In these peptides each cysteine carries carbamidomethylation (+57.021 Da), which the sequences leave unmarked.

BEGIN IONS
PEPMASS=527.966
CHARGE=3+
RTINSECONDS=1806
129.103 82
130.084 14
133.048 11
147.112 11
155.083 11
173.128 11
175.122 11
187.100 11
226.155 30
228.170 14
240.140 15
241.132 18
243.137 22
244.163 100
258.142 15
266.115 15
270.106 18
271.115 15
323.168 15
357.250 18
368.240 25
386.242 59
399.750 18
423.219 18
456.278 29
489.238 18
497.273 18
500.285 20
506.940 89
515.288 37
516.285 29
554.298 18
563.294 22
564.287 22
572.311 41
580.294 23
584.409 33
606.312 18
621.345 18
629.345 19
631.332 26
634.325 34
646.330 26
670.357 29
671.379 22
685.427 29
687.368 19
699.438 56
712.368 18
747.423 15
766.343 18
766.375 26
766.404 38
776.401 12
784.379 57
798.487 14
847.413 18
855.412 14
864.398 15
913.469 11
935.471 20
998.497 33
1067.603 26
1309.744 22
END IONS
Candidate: GSKLEGPDVDVKIPK
Chance of being right: 98%
Mods: none
Calculated mass: 1580.8774 Da
Backbone bonds with an ion: 10 of 14
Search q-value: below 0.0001
Protein: LOW QUALITY PROTEIN: neuroblast differentiation-associated protein AHNAK-like (LOC109077176, A0A9R0ADB4)
Observed mass: 1580.876 Da
Residues the ladder does not order: G1-K3, P7-D8, V11-K12
Assigned peaks:
y2: 244.163
y1-H2O: 129.103
b4: 386.242
b8: 784.379
y6: 699.438
b6: 572.311
b5: 515.288
y5: 584.409
b10: 998.497
y2-H2O: 226.155
DVKI internal: 456.278
y10: 1067.603
b8-H2O: 766.375
y12: 1309.744
y7++: 399.750
b5-H2O: 497.273
b6-H2O: 554.298
GPD internal: 270.106
y3: 357.250
b5++: 258.142
y1-NH3: 130.084
y1: 147.112

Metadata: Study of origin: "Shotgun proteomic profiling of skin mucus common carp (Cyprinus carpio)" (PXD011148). Sample from Cyprinus carpio. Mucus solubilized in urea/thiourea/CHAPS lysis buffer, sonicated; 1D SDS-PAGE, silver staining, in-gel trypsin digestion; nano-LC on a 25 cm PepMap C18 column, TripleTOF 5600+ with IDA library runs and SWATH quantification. The sample: material: skin mucus; treatment: Ichthyophthirius multifiliis exposure by cohabitation; time: 1 day post-exposure; group: exposed 1 day. Digestion: trypsin. Mass spectrometer: TripleTOF 5600.